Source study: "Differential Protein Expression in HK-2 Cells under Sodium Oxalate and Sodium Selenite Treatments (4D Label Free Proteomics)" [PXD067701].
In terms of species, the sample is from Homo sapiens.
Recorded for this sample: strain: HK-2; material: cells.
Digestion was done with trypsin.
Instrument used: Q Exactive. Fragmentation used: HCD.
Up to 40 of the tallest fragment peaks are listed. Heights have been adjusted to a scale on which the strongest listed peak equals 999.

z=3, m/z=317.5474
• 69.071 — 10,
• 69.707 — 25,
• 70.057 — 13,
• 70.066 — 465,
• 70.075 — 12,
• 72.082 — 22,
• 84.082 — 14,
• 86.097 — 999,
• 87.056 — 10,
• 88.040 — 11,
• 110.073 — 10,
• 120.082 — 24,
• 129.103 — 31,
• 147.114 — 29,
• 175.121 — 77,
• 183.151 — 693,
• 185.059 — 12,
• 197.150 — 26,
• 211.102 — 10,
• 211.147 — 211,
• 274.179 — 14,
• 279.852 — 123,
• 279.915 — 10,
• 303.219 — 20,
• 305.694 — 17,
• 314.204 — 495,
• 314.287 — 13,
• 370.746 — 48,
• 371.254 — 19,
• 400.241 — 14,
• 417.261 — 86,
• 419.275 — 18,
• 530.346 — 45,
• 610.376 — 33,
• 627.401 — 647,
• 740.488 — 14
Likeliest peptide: PLLPNLKR (unlikely)
Neutral mass: 949.620 Da
Ions assigned: y1 = 175.121, y2 = 303.219, y4 = 530.346, y5 = 627.401, y5++ = 314.204, y6 = 740.488, y6++ = 370.746, b2 = 211.147, y5-NH3 = 610.376, y5-NH3++ = 305.694, a2 = 183.151, Imm-P = 70.066, Imm-K-NH3 = 84.082, Imm-L/I = 86.097, Imm-N = 87.056